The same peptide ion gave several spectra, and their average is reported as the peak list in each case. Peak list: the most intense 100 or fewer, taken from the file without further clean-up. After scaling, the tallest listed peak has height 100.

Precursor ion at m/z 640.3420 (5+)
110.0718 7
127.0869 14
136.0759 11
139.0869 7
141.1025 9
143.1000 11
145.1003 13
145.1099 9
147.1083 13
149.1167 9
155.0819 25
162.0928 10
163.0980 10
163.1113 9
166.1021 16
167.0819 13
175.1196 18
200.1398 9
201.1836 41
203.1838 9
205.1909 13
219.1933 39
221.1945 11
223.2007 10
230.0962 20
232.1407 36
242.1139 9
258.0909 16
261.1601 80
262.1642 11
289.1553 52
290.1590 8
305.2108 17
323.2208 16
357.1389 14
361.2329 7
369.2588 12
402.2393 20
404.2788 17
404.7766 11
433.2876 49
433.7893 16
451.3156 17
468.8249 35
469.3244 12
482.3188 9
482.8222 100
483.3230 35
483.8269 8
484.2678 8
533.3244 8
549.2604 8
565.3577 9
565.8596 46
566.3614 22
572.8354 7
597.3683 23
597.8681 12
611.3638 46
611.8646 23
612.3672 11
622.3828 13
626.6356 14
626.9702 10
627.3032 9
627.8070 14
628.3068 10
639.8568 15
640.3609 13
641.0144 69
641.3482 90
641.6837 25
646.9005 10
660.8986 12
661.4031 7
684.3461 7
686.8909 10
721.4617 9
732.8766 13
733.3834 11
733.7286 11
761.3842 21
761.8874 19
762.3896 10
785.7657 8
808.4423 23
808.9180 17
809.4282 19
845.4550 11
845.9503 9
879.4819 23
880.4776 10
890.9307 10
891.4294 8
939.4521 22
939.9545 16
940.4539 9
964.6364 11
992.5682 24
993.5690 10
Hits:
1) [+304.2054]-K[+304.2054]AGVPC[+57.0215]VPGSDGPLGDDMDK[+304.2054]NR 99%
Formula: C114[13C]21H225N38[15N]3O43S2; Theoretical neutral mass: 3196.6737 Da; Matched intensity: 34%; Bonds covered: 13 of 21; Species: Escherichia coli
Annotation: y1 = 175.1196; int(PGS) = 242.1139; tag ion = 305.2108; int(PGSD) = 357.1389; y3 2+ = 361.2329; b1 2+ = 369.2588; b3 2+ = 433.2876; b3 2+ iso1 = 433.7893; b4 2+ = 482.8222; b4 2+ iso1 = 483.3230; b4 2+ iso2 = 483.8269; y5 2+ = 484.2678; b6 2+ = 611.3638; b6 2+ iso1 = 611.8646; b6 2+ iso2 = 612.3672; y15 3+ = 626.6356; y15 3+ iso1 = 626.9702; y15 3+ iso2 = 627.3032; y8 2+ = 627.8070; y8 2+ iso1 = 628.3068; b7 2+ = 660.8986; b7 2+ iso1 = 661.4031; y9 2+ = 684.3461; y3 = 721.4617; y10 2+ = 732.8766; y10 2+ iso1 = 733.3834; y11 2+ = 761.3842; y11 2+ iso1 = 761.8874; y11 2+ iso2 = 762.3896; y14 2+ = 890.9307; y14 2+ iso1 = 891.4294; y15 2+ = 939.4521; y15 2+ iso1 = 939.9545; y15 2+ iso2 = 940.4539; b4 = 964.6364

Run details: The sample analysed here came from Escherichia coli. The fragments were produced by HCD.